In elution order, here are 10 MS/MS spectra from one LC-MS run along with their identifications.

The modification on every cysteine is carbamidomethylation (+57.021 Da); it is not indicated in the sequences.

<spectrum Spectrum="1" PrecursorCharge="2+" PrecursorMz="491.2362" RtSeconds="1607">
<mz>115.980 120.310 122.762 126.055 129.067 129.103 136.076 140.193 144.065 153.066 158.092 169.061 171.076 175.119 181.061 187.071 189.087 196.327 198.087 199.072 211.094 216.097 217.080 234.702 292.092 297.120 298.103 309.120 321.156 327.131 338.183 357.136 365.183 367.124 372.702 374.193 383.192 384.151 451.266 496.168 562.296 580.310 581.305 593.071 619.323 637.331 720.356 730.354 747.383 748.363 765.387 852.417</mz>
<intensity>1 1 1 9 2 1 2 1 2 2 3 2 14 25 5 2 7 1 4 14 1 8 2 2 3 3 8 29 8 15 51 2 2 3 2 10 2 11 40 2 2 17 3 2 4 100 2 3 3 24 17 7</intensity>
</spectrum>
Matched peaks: 175.119 -> y1 +R, 338.183 -> y2 +Y, 451.266 -> y3 +I, 580.310 -> y4 +E, 637.331 -> y5 +G, 765.387 -> y6 +Q, 383.192 -> y6++, 852.417 -> y7 +S, 217.080 -> b2 +ES, 158.092 -> y1-NH3, 321.156 -> y2-NH3, 562.296 -> y4-H2O, 619.323 -> y5-H2O, 747.383 -> y6-H2O, 748.363 -> y6-NH3, 374.193 -> y6-H2O++, 199.072 -> b2-H2O, 327.131 -> b3-H2O, 384.151 -> b4-H2O, 189.087 -> a2, 169.061 -> int(GE-H2O), 187.071 -> int(GE), 198.087 -> int(SQ-H2O), 216.097 -> int(SQ), 136.076 -> imm(Y)
Rank 1: ESQGEIYR
Reliability: secure
Next best: none
Formula: C41H64N12O16 | Calculated mass: 980.4563 Da | Protein: Protein MEMO1 (MEMO1, Q9Y316) | Position in protein: 204-211

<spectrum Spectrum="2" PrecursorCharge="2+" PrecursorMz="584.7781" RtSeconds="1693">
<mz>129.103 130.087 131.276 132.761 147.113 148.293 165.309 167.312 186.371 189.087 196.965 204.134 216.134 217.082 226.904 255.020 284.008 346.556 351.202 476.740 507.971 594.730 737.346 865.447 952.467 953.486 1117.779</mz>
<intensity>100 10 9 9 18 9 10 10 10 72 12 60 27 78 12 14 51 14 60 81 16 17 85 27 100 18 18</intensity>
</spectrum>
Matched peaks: 147.113 -> y1 +K, 204.134 -> y2 +G, 351.202 -> y3 +F, 737.346 -> y6 +EQE, 865.447 -> y7 +K, 952.467 -> y8 +S, 476.740 -> y8++, 217.082 -> b2 +SE, 129.103 -> y1-H2O, 130.087 -> y1-NH3, 189.087 -> a2, 216.134 -> int(SK)
Rank 1: SESKEQEFGK
Reliability: secure
Next best: none
Formula: C49H77N13O20 | Calculated mass: 1167.5408 Da | Protein: Protein MEMO1 (MEMO1, Q9Y316) | Position in protein: 162-171

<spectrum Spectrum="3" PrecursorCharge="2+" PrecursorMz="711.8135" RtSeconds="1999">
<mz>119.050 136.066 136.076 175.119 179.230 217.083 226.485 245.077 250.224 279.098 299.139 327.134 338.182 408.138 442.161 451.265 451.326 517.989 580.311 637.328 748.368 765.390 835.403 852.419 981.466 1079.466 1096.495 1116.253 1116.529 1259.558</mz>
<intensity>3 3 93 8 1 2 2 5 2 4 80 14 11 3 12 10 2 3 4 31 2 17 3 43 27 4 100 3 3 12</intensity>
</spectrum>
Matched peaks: 175.119 -> y1 +R, 338.182 -> y2 +Y, 451.265 -> y3 +I, 580.311 -> y4 +E, 637.328 -> y5 +G, 765.390 -> y6 +Q, 852.419 -> y7 +S, 981.466 -> y8 +E, 1096.495 -> y9 +D, 1259.558 -> y10 +Y, 327.134 -> b2 +YY, 442.161 -> b3 +D, 748.368 -> y6-NH3, 835.403 -> y7-NH3, 1079.466 -> y9-NH3, 299.139 -> a2, 217.083 -> int(ES), 245.077 -> int(DE), 279.098 -> int(YD), 408.138 -> int(YDE), 136.076 -> imm(Y)
Rank 1: YYDESQGEIYR
Reliability: secure
Next best: none
Formula: C63H87N15O23 | Calculated mass: 1421.6099 Da | Protein: Protein MEMO1 (MEMO1, Q9Y316) | Position in protein: 201-211

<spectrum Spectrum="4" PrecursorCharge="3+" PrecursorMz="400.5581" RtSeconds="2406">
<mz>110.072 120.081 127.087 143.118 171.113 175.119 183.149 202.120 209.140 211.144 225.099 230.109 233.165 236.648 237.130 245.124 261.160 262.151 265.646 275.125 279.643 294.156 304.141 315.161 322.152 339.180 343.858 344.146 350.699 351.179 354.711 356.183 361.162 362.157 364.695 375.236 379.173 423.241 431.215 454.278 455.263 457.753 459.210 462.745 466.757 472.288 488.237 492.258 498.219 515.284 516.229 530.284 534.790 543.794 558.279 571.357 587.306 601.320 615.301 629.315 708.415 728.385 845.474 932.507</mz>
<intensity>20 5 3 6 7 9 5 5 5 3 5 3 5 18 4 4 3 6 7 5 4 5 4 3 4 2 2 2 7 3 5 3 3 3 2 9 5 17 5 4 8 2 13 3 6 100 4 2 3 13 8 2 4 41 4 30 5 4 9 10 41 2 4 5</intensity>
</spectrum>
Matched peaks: 175.119 -> y1 +R, 262.151 -> y2 +S, 375.236 -> y3 +L, 472.288 -> y4 +P, 236.648 -> y4++, 571.357 -> y5 +V, 708.415 -> y6 +H, 354.711 -> y6++, 845.474 -> y7 +H, 423.241 -> y7++, 932.507 -> y8 +S, 466.757 -> y8++, 515.284 -> y9++ +P, 343.858 -> y9+++, 543.794 -> y10++ +G, 171.113 -> b2 +LG, 492.258 -> b5 +PSH, 629.315 -> b6 +H, 315.161 -> b6++, 728.385 -> b7 +V, 364.695 -> b7++, 245.124 -> y2-NH3, 454.278 -> y4-H2O, 455.263 -> y4-NH3, 457.753 -> y8-H2O++, 534.790 -> y10-H2O++, 143.118 -> a2, 601.320 -> a6, 183.149 -> int(PL-CO), 211.144 -> int(PL), 225.099 -> int(SH), 275.125 -> int(HH), 304.141 -> int(PSH-H2O), 322.152 -> int(PSH), 344.146 -> int(SHH-H2O), 362.157 -> int(SHH), 379.173 -> int(GPSH), 459.210 -> int(PSHH), 558.279 -> int(PSHHV), 110.072 -> imm(H)
Rank 1: LGPSHHVPLSR
Reliability: probable
Next best: none
Formula: C53H86N18O14 | Calculated mass: 1198.6571 Da | Protein: Protein MEMO1 (MEMO1, Q9Y316) | Position in protein: 77-87

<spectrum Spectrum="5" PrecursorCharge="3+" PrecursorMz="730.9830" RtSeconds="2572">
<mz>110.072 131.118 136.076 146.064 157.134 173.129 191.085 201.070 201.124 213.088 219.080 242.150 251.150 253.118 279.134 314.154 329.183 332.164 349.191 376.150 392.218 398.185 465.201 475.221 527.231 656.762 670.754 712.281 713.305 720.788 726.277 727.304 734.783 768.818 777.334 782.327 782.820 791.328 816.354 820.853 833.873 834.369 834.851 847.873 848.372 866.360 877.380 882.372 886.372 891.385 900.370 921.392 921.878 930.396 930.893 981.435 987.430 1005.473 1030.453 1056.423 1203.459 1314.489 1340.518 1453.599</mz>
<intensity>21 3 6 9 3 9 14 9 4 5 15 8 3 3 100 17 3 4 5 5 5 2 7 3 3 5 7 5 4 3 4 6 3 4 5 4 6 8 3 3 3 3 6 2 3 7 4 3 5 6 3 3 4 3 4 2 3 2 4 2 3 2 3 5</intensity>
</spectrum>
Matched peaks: 279.134 -> y2 +PY, 392.218 -> y3 +L, 1005.473 -> y8, 866.360 -> y14++, 930.396 -> y15++ +Q, 1030.453 -> y17++ +SL, 219.080 -> b2 +MS, 332.164 -> b3 +L, 900.370 -> b15++, 834.369 -> y14-CH4SO++, 921.392 -> y15-H2O++, 921.878 -> y15-NH3++, 201.070 -> b2-H2O, 314.154 -> b3-H2O, 191.085 -> a2, 173.129 -> int(SL-CO), 201.124 -> int(SL), 242.150 -> int(LQ), 251.150 -> int(HL), 329.183 -> int(SLQ), 398.185 -> int(M[Oxidation]HL), 527.231 -> int(IEM[Oxidation]H), 110.072 -> imm(H), 136.076 -> imm(Y), 930.893 -> y15++ isotope
Rank 1: MSLQTDEDEHSIEM[Oxidation]HLPY
Reliability: probable
Next best: none
Formula: C92H139N23O35S2 | Calculated mass: 2189.9245 Da | Protein: Protein MEMO1 (MEMO1, Q9Y316) | Position in protein: 122-139

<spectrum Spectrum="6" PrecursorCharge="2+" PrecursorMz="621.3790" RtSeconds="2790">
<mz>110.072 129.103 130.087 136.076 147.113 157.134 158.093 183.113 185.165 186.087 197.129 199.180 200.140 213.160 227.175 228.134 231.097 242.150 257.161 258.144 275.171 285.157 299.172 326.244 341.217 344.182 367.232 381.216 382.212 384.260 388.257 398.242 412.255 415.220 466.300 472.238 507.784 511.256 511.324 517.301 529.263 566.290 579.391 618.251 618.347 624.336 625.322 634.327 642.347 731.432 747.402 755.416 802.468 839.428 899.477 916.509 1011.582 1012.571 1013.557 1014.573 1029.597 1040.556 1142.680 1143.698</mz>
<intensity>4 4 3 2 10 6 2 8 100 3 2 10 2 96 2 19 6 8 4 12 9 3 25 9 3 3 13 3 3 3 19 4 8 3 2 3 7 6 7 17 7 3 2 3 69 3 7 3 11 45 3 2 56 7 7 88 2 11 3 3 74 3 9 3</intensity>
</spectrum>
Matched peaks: 147.113 -> y1 +K, 275.171 -> y2 +Q, 388.257 -> y3 +L, 517.301 -> y4 +E, 618.347 -> y5 +T, 731.432 -> y6 +I, 802.468 -> y7 +A, 916.509 -> y8 +N, 1029.597 -> y9 +L, 1142.680 -> y10 +L, 213.160 -> b2 +VL, 326.244 -> b3 +L, 511.324 -> b5 +NA, 129.103 -> y1-H2O, 130.087 -> y1-NH3, 257.161 -> y2-H2O, 258.144 -> y2-NH3, 899.477 -> y8-NH3, 1011.582 -> y9-H2O, 1012.571 -> y9-NH3, 185.165 -> a2, 158.093 -> int(NA-CO), 186.087 -> int(NA), 199.180 -> int(LL-CO), 200.140 -> int(LN-CO), 227.175 -> int(LL), 228.134 -> int(LN), 231.097 -> int(TE), 242.150 -> int(LQ), 299.172 -> int(LNA), 341.217 -> int(LLN), 344.182 -> int(ITE), 412.255 -> int(LLNA), 415.220 -> int(AITE), 472.238 -> int(TELQ)
Rank 1: VLLNAITELQK
Reliability: secure
Next best: none
Formula: C56H100N14O17 | Calculated mass: 1240.7391 Da | Protein: Protein MEMO1 (MEMO1, Q9Y316) | Position in protein: 251-261

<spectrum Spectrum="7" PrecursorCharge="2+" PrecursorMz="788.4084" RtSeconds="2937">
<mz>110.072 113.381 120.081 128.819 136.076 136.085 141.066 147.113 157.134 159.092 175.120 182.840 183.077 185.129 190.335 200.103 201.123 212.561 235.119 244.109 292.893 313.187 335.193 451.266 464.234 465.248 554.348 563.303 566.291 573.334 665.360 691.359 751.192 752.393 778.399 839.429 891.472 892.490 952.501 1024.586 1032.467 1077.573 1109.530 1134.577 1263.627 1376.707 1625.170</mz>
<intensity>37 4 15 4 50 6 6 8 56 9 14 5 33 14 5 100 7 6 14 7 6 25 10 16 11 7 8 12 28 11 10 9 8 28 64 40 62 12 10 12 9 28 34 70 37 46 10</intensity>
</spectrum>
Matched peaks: 147.113 -> y1 +K, 335.193 -> y3 +ST, 464.234 -> y4 +Q[Deamidated], 563.303 -> y5 +V, 691.359 -> y6 +Q, 778.399 -> y7 +S, 891.472 -> y8 +L, 1077.573 -> y9 +W, 1134.577 -> y10 +G, 1263.627 -> y11 +E, 1376.707 -> y12 +L, 200.103 -> b2 +AQ, 313.187 -> b3 +L, 183.077 -> b2-NH3, 201.123 -> int(LS), 244.109 -> int(GW), 159.092 -> imm(W)
Rank 1: AQLEGWLSQVQ[Deamidated]STK
Reliability: secure
Next best: none
Formula: C69H110N18O24 | Calculated mass: 1574.7940 Da | Protein: Protein MEMO1 (MEMO1, Q9Y316) | Position in protein: 26-39

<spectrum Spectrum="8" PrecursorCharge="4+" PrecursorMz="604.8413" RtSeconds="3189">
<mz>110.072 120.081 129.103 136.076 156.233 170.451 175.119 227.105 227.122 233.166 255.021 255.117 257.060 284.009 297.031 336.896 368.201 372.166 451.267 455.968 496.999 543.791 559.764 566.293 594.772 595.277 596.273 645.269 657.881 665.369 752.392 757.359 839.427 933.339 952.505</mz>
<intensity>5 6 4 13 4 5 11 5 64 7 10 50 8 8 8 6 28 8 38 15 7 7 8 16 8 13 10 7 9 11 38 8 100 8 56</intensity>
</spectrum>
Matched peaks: 175.119 -> y1 +R, 451.267 -> y3 +YL, 566.293 -> y4 +D, 665.369 -> y5 +V, 752.392 -> y6 +S, 839.427 -> y7 +S, 952.505 -> y8 +I, 129.103 -> a1, 136.076 -> imm(Y)
Rank 1: [Carbamyl]-IISRLNQAVANKLISSVDYLR
Reliability: probable
Next best: none
Formula: C106H182N32O32 | Calculated mass: 2415.3598 Da | Protein: Dual serine/threonine and tyrosine protein kinase (DSTYK, Q6XUX3) | Position in protein: 468-488

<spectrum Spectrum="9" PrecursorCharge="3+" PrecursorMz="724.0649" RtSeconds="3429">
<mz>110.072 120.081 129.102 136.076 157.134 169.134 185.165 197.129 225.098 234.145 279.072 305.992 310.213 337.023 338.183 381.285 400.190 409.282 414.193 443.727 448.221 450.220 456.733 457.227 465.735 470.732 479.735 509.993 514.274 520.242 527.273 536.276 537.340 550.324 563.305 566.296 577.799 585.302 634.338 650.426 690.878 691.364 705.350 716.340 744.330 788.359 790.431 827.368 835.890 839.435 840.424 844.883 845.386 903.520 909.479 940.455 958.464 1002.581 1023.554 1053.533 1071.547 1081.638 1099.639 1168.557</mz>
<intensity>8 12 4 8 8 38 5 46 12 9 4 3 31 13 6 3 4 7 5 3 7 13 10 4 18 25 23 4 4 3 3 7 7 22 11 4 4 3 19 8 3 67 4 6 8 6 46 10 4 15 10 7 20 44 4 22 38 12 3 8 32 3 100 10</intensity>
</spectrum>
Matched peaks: 234.145 -> y2 +SK, 450.220 -> y4 +SE, 563.305 -> y5 +L, 634.338 -> y6 +A, 691.364 -> y7 +G, 790.431 -> y8 +V, 903.520 -> y9 +L, 1002.581 -> y10 +V, 1099.639 -> y11 +P, 550.324 -> y11++, 225.098 -> b2 +SH, 744.330 -> b6, 845.386 -> b7 +T, 958.464 -> b8 +I, 479.735 -> b8++, 1071.547 -> b9 +I, 536.276 -> b9++, 690.878 -> b12++ +PVL, 129.102 -> y1-H2O, 1081.638 -> y11-H2O, 827.368 -> b7-H2O, 414.193 -> b7-H2O++, 940.455 -> b8-H2O, 470.732 -> b8-H2O++, 1053.533 -> b9-H2O, 527.273 -> b9-H2O++, 716.340 -> a6, 169.134 -> int(PV-CO), 197.129 -> int(PV), 310.213 -> int(IPV), 409.282 -> int(PVLV), 520.242 -> int(KDEF), 537.340 -> int(PVLVGA), 110.072 -> imm(H), 120.081 -> imm(F)
Rank 1: SHKDEFTIIPVLVGALSESK
Reliability: secure
Next best: none
Formula: C98H160N24O31 | Calculated mass: 2169.1681 Da | Protein: Protein MEMO1 (MEMO1, Q9Y316) | Position in protein: 146-165

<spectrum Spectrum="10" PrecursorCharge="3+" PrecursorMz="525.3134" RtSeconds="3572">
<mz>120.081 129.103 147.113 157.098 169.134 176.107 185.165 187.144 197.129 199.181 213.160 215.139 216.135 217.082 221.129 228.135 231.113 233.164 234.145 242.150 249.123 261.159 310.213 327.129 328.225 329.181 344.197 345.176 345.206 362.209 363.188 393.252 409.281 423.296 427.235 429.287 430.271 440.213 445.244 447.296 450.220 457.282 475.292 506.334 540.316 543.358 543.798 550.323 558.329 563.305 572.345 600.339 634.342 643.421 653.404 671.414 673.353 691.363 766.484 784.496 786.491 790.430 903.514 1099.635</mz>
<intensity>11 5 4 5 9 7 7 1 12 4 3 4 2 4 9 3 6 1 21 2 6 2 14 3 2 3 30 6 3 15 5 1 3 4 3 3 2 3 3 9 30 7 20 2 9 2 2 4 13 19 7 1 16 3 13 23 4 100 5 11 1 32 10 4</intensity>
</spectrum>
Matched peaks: 147.113 -> y1 +K, 234.145 -> y2 +S, 363.188 -> y3 +E, 450.220 -> y4 +S, 563.305 -> y5 +L, 634.342 -> y6 +A, 691.363 -> y7 +G, 790.430 -> y8 +V, 903.514 -> y9 +L, 1099.635 -> y11 +PV, 550.323 -> y11++, 249.123 -> b2 +FT, 362.209 -> b3 +I, 475.292 -> b4 +I, 572.345 -> b5 +P, 671.414 -> b6 +V, 784.496 -> b7 +L, 129.103 -> y1-H2O, 216.135 -> y2-H2O, 345.176 -> y3-H2O, 673.353 -> y7-H2O, 231.113 -> b2-H2O, 344.197 -> b3-H2O, 457.282 -> b4-H2O, 653.404 -> b6-H2O, 766.484 -> b7-H2O, 221.129 -> a2, 447.296 -> a4, 643.421 -> a6, 157.098 -> int(VG), 169.134 -> int(PV-CO), 185.165 -> int(VL-CO), 187.144 -> int(TI-CO), 197.129 -> int(PV), 213.160 -> int(VL), 215.139 -> int(TI), 217.082 -> int(SE), 228.135 -> int(VGA), 242.150 -> int(GAL), 310.213 -> int(IPV), 328.225 -> int(TII), 329.181 -> int(GALS), 409.281 -> int(PVLV), 423.296 -> int(IIPV), 120.081 -> imm(F)
Rank 1: FTIIPVLVGALSESK
Reliability: secure
Next best: none
Formula: C74H124N16O21 | Calculated mass: 1572.9127 Da | Protein: Protein MEMO1 (MEMO1, Q9Y316) | Position in protein: 151-165

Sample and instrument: Source species: Homo sapiens. Ion dissociation was performed by HCD.